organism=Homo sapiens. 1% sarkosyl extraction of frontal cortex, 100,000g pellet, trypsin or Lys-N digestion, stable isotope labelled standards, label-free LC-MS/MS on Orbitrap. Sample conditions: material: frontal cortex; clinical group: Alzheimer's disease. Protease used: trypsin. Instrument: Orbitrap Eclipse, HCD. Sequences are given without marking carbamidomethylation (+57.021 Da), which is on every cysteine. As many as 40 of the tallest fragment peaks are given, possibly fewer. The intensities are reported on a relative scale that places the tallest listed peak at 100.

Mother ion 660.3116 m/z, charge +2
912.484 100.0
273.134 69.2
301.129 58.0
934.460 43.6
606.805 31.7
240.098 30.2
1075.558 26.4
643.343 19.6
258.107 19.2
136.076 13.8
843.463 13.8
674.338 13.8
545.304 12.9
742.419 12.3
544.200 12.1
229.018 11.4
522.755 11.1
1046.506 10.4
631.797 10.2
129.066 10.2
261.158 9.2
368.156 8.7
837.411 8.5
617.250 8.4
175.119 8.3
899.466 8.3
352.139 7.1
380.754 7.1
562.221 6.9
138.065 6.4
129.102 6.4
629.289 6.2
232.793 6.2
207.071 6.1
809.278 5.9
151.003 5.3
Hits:
1) EQQPYEGNINK, very high
PTMs: none
Theoretical neutral mass: 1318.6153 Da
Error: -5.1 ppm
Share of listed intensity explained: 27%
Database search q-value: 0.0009
Protein's organism: Homo sapiens
Observed mass: 1318.609 Da
Residues whose order the peaks leave open: E1-Q2, G7-I9, N10-K11
Fragment matches: 261.158: y2 +NK, 545.304: y5 +GNI, 674.338: y6 +E, 837.411: y7 +Y, 934.460: y8 +P, 258.107: b2 +EQ, 129.102: y1-H2O, 522.755: y9-H2O^2, 240.098: b2-H2O, 368.156: b3-H2O, 136.076: imm Y